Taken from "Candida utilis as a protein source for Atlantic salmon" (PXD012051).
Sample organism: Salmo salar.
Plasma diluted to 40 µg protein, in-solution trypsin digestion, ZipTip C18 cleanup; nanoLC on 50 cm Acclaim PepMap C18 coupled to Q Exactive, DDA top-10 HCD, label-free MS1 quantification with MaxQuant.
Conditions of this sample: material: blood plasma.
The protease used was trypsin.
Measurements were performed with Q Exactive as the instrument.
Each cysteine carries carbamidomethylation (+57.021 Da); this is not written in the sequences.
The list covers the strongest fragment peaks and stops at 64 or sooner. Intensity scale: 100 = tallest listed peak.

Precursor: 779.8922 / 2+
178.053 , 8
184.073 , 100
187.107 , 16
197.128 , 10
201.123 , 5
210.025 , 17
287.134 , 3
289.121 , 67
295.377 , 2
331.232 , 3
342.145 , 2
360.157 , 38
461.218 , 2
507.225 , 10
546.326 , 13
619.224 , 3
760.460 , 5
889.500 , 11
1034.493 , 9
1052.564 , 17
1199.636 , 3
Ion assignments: 201.123 int IS, 287.134 int SQA, 289.121 b(2), 331.232 y(3), 342.145 b(3)-H2O, 360.157 b(3), 507.225 b(4), 546.326 y(5), 760.460 y(7), 889.500 y(8), 1052.564 y(9), 1199.636 y(10)
Suggested sequence: [+27.9949]-LM[+15.9949]AFYETISQAIK
Confidence in the match: fairly high
Lower-ranked matches: none
Calculated mass: 1557.7749 Da | Bond coverage: 7 of 12 | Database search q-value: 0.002 | Source protein: Apolipoprotein A-I (APOA1, B5XBH3) | Measured neutral mass: 1557.770 Da